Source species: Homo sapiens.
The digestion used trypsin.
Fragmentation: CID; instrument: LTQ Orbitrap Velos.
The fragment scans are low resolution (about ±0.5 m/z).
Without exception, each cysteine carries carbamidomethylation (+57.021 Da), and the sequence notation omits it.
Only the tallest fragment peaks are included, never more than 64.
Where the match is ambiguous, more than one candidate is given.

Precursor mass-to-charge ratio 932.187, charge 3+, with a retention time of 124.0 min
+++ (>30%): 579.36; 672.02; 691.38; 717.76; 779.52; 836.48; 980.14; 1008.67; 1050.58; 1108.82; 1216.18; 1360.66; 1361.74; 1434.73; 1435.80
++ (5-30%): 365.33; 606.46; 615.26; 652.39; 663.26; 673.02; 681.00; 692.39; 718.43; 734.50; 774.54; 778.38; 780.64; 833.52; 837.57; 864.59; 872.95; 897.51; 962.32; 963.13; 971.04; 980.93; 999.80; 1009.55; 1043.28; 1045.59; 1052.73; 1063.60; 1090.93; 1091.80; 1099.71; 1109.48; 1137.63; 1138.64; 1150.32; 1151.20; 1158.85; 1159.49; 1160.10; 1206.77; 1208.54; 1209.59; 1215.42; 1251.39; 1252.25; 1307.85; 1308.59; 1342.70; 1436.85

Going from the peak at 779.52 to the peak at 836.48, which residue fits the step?
The spacing of 56.96 matches glycine (G), whose residue mass is 57.02.

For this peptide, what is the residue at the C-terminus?
It is arginine (R).

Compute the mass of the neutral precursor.
Evaluating 3 × (m/z − 1.00728) gives 2793.539 Da.

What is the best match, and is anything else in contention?
GLAHQLASPGLTTLPEASDVGSITLALR[+6.0201] [99%]

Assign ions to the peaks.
{"y3": 365.33, "y5": 579.36, "b14-H2O^2": 672.02, "b14^2": 681.00, "b7": 691.38, "y14^2": 717.76, "y15^2": 774.54, "b8": 778.38, "y7": 779.52, "y7 iso1": 780.64, "y8": 836.48, "y8 iso1": 837.57, "b18^2": 872.95, "b20-H2O^2": 971.04, "b20^2": 980.14, "b21^2": 1008.67, "b11": 1045.59, "y10": 1050.58, "y21^2": 1052.73, "b23-H2O^2": 1099.71, "b23^2": 1108.82, "y11": 1137.63, "y11 iso1": 1138.64, "b25-H2O^2": 1206.77, "y12 or y24^2": 1208.54, "b26^2": 1251.39, "b27^2": 1307.85, "b14-H2O": 1342.70, "b14": 1360.66, "b14 iso1": 1361.74, "y14": 1434.73, "y14 iso1": 1435.80}

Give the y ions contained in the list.
y3, y5, y7, y8, y10, y11, y14, y15 and y21.

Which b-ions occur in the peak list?
b7, b8, b11, b14, b18, b20, b21, b23, b26 and b27.